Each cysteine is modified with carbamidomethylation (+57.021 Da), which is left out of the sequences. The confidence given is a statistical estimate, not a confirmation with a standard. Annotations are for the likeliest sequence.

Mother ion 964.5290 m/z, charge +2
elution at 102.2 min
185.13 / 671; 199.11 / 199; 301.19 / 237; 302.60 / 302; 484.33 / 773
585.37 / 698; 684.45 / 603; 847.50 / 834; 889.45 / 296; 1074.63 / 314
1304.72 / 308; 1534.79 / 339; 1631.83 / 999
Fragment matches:
b2 185.13
int PT 199.11
y4 484.33
y5 585.37
y6 684.45
y7 847.50
y9 1074.63
Top hit: LALPTENDNLYVTPLVR
Match probability: 90%
Alternative assignments: nothing close
Mods: none
Share of listed intensity explained: 62%
Cleavages seen: 6 of 16
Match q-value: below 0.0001

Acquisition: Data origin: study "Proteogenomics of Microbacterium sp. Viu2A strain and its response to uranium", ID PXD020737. Taxonomy: Microbacterium sp. Sample details: strain: Viu2A. Digest: trypsin. The instrument used was Q Exactive HF.